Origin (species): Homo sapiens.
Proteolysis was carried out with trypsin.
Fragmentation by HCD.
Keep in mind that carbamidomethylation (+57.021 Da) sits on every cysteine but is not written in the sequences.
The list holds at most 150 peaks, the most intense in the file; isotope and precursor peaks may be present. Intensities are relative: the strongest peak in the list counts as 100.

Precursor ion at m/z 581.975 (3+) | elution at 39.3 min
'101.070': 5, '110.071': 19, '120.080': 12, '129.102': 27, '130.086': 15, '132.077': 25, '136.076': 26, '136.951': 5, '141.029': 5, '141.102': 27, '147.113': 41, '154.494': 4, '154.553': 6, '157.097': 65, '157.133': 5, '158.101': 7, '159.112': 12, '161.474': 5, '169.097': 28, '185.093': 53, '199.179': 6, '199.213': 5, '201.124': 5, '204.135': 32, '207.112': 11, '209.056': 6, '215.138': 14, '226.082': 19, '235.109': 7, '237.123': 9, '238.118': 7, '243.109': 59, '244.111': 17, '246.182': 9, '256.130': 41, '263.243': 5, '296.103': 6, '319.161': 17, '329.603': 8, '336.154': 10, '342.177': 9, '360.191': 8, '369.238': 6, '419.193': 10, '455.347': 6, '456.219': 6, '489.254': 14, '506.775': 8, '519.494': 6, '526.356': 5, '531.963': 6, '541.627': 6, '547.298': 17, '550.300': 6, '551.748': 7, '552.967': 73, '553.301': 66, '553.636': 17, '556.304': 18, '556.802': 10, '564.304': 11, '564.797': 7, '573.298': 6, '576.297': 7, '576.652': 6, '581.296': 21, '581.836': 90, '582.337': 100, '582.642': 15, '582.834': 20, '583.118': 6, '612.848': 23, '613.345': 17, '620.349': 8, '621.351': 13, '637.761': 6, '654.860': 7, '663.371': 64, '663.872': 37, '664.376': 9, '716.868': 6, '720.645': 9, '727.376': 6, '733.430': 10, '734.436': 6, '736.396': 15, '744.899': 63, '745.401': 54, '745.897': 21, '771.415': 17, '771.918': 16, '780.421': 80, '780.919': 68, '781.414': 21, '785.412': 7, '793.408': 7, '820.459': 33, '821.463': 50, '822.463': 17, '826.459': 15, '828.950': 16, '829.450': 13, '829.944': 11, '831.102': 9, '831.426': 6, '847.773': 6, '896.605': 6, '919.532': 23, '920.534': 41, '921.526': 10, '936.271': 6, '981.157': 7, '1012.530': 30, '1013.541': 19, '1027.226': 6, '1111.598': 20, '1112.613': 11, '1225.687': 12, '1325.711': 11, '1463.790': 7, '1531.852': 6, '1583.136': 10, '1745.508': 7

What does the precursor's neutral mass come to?
By the relation M = (m/z − 1.00728) × 3, M is 1742.903 Da.

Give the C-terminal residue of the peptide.
K, lysine.

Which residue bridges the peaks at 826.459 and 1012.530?
Peak-to-peak difference 186.071; matches tryptophan (W), residue mass 186.079.

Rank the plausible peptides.
SPAYTLVWTRLHN(deam)GK [confident]

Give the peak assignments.
Imm-H: 110.071
y1-18: 129.102
y1-17: 130.086
Imm-Y: 136.076
int(PA-28): 141.102
y1: 147.113
a2: 157.097
a2 M+1: 158.101
int(PA): 169.097
b2: 185.093
y2: 204.135
int(AY-28): 207.112
int(TL): 215.138
int(AY): 235.109
b3-18: 238.118
b3: 256.130
y3: 319.161
int(AYT): 336.154
b4: 419.193
y4: 456.219
y8^2+: 506.775
y9-18^2+: 547.298
y14^3+: 552.967
y14^3+ M+1: 553.301
y14^3+ M+2: 553.636
y9^2+: 556.304
y9^2+ M+1: 556.802
p-17^3+: 576.297
y10^2+: 612.848
y10^2+ M+1: 613.345
y11-17^2+: 654.860
y11^2+: 663.371
y11^2+ M+1: 663.872
y11^2+ M+2: 664.376
y12-17^2+: 736.396
y12^2+: 744.899
y12^2+ M+1: 745.401
y12^2+ M+2: 745.897
y13-18^2+: 771.415
y13-18^2+ M+1: 771.918
y13^2+: 780.421
y13^2+ M+1: 780.919
y13^2+ M+2: 781.414
y7: 826.459
y14^2+: 828.950
y14^2+ M+1: 829.450
y14^2+ M+2: 829.944
y8: 1012.530
y8 M+1: 1013.541
y9: 1111.598